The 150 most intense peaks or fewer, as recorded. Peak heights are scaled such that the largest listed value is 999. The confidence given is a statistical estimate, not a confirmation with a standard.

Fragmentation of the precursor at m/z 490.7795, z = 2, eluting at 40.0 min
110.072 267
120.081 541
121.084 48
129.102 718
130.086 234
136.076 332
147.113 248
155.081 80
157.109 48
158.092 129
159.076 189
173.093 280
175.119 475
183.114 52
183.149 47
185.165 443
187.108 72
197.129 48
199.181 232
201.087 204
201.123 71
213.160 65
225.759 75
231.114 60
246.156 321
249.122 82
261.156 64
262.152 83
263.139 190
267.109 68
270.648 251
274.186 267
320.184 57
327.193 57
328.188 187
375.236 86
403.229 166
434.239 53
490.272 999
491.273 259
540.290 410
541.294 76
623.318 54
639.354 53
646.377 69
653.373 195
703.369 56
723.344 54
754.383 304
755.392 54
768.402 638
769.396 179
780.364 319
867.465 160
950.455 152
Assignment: LVDIHEVR
Estimated confidence: 99%
Modifications: none
Formula: C43H73N13O13
Precursor error: -0.6 ppm
Share of listed intensity explained: 36%
Bond coverage: 7 of 7
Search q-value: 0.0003
Source protein: ACT domain-containing protein (LOC101265999, A0A3Q7J6Z4)
Protein positions: 376-383
Taxon: Solanum lycopersicum
Observed mass: 979.544 Da
Order not shown by the fragments: none
Marked peaks: 175.12: y1 +R, 274.19: y2 +V, 403.23: y3 +E, 540.29: y4 +H, 270.65: y4++, 653.37: y5 +I, 327.19: y5++, 768.40: y6 +D, 867.47: y7 +V, 434.24: y7++, 213.16: b2 +LV, 328.19: b3 +D, 157.11: y1-H2O, 158.09: y1-NH3, 185.17: a2, 110.07: H immonium, 541.29: y4 isotope

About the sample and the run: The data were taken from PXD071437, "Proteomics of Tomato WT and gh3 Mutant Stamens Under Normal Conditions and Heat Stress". Taxon: Solanum lycopersicum. Peptides were produced with trypsin as the protease. Measurements were performed with Q Exactive as the instrument.